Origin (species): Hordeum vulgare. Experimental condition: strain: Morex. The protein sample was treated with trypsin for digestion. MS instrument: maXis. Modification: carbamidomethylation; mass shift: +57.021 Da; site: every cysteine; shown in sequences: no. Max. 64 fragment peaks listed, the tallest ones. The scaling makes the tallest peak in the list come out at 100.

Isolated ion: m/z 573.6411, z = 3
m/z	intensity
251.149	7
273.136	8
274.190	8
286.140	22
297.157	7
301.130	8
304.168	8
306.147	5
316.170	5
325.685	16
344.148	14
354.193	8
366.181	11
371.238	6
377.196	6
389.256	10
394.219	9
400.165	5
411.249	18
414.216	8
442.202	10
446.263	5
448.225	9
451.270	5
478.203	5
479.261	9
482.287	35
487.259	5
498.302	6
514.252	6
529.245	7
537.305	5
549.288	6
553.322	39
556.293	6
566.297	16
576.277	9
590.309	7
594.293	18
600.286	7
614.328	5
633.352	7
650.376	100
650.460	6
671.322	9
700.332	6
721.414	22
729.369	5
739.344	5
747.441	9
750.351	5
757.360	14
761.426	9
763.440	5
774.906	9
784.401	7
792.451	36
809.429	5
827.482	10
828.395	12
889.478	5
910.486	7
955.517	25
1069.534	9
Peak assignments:
m/z 274.190: y2
m/z 411.249: y3
m/z 482.287: y4
m/z 553.322: y5
m/z 650.376: y6
m/z 721.414: y7
m/z 792.451: y8
m/z 955.517: y9
m/z 774.906: y14^2
m/z 286.140: b3
m/z 514.252: b5
m/z 1069.534: b10
m/z 394.219: y3-17
m/z 633.352: y6-17
m/z 251.149: int LH
m/z 273.136: int HY-28
m/z 301.130: int HY
m/z 306.147: int YAA
m/z 344.148: int DLD
m/z 366.181: int DLH
m/z 377.196: int PAAH
m/z 414.216: int LHY
m/z 479.261: int LDLH
m/z 529.245: int DLHY
Matches:
1. GLDLDLHYAAPAAHVR (prob. 0.99)
Modifications: none
Formula: C77H119N23O22
Error: +6.7 ppm
Protein match: Glycosyltransferase (LOC123410017, A0A8I6YTN0)
Residues: 34-49
Taxon: Hordeum vulgare
Observed mass: 1717.901 Da